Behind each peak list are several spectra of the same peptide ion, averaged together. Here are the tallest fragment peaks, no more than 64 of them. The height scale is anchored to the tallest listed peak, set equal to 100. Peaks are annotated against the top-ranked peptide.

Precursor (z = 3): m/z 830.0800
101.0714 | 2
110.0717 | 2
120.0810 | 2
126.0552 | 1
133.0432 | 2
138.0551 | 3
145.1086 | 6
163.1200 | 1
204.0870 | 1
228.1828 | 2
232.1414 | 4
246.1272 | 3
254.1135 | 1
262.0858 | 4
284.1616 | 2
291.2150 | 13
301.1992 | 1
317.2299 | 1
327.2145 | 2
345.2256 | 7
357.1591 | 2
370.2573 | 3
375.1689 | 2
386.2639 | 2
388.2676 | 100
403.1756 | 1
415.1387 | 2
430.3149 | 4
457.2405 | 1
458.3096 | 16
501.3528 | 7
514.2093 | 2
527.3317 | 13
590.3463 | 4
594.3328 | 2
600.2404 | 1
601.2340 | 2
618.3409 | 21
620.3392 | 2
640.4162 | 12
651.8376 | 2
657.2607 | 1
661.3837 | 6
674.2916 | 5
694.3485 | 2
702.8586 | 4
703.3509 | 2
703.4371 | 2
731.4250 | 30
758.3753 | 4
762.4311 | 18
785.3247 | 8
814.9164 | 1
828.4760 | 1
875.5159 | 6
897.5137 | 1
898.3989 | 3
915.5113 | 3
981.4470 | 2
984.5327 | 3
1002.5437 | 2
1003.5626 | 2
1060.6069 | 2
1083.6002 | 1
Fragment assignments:
mz,ion
291.2150,y_1
388.2676,y_2
501.3528,y_3
661.3837,y_4
762.4311,y_5
875.5159,y_6
232.1414,b_1
345.2256,b_2
458.3096,b_3
618.3409,b_4
731.4250,b_5
828.4760,b_6
915.5113,b_7
1002.5437,b_8
370.2573,y_2-18
327.2145,b_2-18
984.5327,b_8-18
1083.6002,b_9-18
317.2299,a_2
430.3149,a_3
590.3463,a_4
703.4371,a_5
262.0858,int. TC(+57.02)
357.1591,int. ITC(+57.02)-18
375.1689,int. ITC(+57.02)
101.0714,immonium Q
133.0432,immonium C(cam)
145.1086,cleaved tag
1003.5626,b_8+i
First choice: (+144.10)-SLLC(+57.02)LPSSVS(+79.97)C(+57.02)GQITC(+57.02)IPK(+144.10) (fair); else (+144.10)-SLLC(+57.02)LPSS(+79.97)VSC(+57.02)GQITC(+57.02)IPK(+144.10) (speculative)
The fragments leave the site open.

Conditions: The biological source of the sample is Mus musculus. Frag. method: HCD.